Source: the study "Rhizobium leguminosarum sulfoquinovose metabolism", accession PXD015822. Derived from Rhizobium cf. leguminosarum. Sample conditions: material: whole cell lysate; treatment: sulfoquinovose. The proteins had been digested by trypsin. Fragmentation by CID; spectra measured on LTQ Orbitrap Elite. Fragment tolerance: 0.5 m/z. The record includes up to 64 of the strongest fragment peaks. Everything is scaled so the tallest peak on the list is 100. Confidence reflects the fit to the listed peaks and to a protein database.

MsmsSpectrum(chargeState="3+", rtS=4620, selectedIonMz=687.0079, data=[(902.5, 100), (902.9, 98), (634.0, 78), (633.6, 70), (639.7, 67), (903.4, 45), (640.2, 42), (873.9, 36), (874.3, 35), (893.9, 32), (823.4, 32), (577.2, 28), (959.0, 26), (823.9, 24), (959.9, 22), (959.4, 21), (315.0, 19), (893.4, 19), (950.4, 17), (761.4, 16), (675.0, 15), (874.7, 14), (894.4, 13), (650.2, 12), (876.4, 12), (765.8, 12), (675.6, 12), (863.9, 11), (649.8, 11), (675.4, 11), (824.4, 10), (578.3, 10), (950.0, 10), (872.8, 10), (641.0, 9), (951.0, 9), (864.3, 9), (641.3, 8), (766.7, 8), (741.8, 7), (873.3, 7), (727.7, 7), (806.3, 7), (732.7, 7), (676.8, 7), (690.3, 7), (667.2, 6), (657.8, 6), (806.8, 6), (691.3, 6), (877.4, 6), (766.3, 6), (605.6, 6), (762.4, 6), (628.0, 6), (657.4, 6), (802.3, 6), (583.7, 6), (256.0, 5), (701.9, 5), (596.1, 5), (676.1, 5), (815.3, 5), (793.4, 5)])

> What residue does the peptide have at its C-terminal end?
It is lysine (K).

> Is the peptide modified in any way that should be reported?
No, none.

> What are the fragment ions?
315.0 -> y3, 577.2 -> y5, 690.3 -> y6, 761.4 -> y7, 876.4 -> y8, 765.8 -> y13²⁺, 823.4 -> y14²⁺, 873.9 -> y15²⁺, 902.5 -> y16²⁺, 959.0 -> y17²⁺, 639.7 -> y17³⁺, 256.0 -> b3, 650.2 -> b12²⁺, 741.8 -> b14²⁺, 815.3 -> b15²⁺, 872.8 -> b16²⁺, 893.4 -> y16-H2O²⁺, 950.0 -> y17-H2O²⁺, 863.9 -> b16-H2O²⁺, 578.3 -> y5 iso1, 762.4 -> y7 iso1, 877.4 -> y8 iso1

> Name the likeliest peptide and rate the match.
1. AALGTDEKPNWDALFDPAK: almost certain

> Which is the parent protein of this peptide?
Putrescine-binding periplasmic protein (A4U53_28995, A0A179BHP5, Rhizobium leguminosarum), residues 146 to 164 (not unique: other genes encoding it, 6).